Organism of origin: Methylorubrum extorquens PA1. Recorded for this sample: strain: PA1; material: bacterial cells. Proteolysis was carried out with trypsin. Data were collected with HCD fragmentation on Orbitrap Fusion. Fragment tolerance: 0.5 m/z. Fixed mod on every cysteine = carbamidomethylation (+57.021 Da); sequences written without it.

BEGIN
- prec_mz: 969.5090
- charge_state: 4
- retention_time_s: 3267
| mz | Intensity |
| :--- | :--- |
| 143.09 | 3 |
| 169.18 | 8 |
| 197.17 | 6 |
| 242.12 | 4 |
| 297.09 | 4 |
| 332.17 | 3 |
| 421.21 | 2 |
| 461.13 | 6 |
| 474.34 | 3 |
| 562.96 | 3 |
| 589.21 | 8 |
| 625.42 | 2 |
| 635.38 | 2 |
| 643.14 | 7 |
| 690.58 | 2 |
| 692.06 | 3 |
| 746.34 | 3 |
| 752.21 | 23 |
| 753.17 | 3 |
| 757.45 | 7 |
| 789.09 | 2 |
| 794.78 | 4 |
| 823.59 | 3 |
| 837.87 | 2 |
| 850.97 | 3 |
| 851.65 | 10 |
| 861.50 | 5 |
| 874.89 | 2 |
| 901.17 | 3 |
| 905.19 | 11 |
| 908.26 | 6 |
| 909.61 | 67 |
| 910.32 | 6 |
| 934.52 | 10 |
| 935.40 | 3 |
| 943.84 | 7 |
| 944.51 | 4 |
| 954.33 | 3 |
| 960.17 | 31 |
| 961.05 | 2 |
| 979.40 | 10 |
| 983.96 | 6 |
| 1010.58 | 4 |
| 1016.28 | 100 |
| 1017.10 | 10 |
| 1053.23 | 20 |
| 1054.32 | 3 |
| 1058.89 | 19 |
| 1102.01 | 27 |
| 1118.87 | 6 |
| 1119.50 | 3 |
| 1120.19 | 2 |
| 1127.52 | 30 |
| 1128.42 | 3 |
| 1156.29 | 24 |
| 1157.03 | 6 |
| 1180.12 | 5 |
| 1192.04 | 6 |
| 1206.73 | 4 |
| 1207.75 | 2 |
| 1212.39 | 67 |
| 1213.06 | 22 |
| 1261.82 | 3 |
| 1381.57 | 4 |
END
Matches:
1. AAVPAYEQPAPAQAQEPAQAANGPYVPPRPQLARPPR [0.99]
Formula: C173H268N52O50; Error: +1.1 ppm; Neutral mass: 3874.007 Da; Order not fixed by the main ion series: P4-Y6, P9-E16, P17-Q19, A20-N22, G23-R29, P30-R37
Explained peaks:
y8	934.52
y15^2	850.97
y18^2	979.40
y21^2	1127.52
y21^3	752.21
y29^3	1016.28
y30^3	1058.89
y31^3	1102.01
y34^3	1212.39
b2	143.09
b3	242.12
b9-H2O	909.61
b19^2 or y27^3	960.17
b24-H2O^2 or y32^3	1156.29
y8 13C	935.40